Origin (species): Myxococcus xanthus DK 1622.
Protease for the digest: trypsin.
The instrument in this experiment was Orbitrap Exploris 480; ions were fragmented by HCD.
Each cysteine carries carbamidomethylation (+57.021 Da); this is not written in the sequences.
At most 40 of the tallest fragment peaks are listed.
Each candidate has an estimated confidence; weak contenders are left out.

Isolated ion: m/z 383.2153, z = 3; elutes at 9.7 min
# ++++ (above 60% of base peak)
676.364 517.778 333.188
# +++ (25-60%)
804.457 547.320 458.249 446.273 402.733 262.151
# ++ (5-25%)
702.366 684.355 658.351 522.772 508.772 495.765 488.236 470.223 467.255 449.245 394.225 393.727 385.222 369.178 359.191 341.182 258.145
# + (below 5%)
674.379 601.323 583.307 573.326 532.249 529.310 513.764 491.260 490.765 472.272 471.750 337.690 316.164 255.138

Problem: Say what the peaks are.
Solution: y2 +SR (262.151), y3 +A (333.188), y4 +L (446.273), y5 +T (547.320), y6 +E (676.364), y7 +K (804.457), y7(2+) (402.733), y8(2+) +E (467.255), y9(2+) +T (517.778), b5 (601.323), b6 +T (702.366), y3-NH3 (316.164), y5-H2O (529.310), y6-H2O (658.351), y7-H2O(2+) (393.727), y8-H2O(2+) (458.249), y9-H2O(2+) (508.772), b5-H2O (583.307), b6-H2O (684.355), a5 (573.326), int(EK) (258.145), int(TEK-H2O) (341.182), int(TEK) (359.191), int(TEKE) (488.236)

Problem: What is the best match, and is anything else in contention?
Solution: LTEKETLASR
Posterior probability: 99%

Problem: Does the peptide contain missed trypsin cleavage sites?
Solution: 1 found, after K4.

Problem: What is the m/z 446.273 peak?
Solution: m/z 446.273 = y4; the last 4 residues (LASR), charge 1+.

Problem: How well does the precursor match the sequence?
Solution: Against the calculated m/z of 383.2154, the error is -0.3 ppm.

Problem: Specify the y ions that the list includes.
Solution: y2, y3, y4, y5, y6, y7, y8 and y9.